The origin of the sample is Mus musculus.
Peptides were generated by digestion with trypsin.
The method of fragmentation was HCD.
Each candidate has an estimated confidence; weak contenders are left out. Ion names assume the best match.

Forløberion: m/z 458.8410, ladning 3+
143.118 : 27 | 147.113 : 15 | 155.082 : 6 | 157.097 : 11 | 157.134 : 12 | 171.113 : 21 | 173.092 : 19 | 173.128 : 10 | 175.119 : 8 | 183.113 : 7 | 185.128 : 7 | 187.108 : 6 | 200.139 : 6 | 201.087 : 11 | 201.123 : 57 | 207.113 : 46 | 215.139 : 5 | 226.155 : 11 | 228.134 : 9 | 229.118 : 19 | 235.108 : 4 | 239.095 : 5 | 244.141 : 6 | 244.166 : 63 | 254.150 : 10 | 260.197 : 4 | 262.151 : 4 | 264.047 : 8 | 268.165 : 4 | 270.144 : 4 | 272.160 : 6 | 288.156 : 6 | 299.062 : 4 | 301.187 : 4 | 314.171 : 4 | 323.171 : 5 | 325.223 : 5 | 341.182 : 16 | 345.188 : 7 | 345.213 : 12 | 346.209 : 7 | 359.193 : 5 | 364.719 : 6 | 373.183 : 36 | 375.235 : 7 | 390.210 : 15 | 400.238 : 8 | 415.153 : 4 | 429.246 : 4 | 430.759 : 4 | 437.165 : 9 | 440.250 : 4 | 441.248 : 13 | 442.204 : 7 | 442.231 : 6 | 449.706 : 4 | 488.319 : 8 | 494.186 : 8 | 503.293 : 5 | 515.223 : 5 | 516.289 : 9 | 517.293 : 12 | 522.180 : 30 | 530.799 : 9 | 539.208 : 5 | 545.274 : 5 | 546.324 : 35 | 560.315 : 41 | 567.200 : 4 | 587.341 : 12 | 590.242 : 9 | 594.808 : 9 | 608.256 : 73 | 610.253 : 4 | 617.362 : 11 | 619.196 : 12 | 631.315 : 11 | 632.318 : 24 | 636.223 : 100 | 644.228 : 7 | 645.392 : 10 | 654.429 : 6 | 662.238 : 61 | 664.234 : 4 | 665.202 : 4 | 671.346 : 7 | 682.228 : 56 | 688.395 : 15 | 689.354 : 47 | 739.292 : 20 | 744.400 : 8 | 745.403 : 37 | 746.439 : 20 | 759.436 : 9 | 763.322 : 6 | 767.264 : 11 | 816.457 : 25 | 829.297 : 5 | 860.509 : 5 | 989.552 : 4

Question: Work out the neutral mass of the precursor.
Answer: 1373.501 Da; that is (m/z − 1.00728) times 3.

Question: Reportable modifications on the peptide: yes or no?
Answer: Yes. Modification(s): methylthio (MMTS) blocking on C4 and methylthio (MMTS) blocking on C7.

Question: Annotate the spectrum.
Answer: 147.113 [y1]; 244.166 [y2]; 345.213 [y3]; 608.256 [y5]; 739.292 [y6]; 244.141 [b2]; 373.183 [b3]; 522.180 [b4]; 636.223 [b5]; 767.264 [b6]; 226.155 [y2-H2O]; 441.248 [y4-H2O]; 442.231 [y4-NH3]; 590.242 [y5-H2O]; 619.196 [b5-NH3]; 345.188 [a3]; 494.186 [a4]

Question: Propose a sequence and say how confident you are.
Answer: RSEC[Methylthio]NMC[Methylthio]NTPK
Conf.: confident, 99%

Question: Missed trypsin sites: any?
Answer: 1, namely after R1.

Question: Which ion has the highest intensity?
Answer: The ion b5 gives the peak at m/z 636.223; it corresponds to the first 5 residues (RSECN), charge 1+.

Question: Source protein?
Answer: Zinc finger Ran-binding domain-containing protein 2 (Zranb2, Q9R020), residues 82 to 92.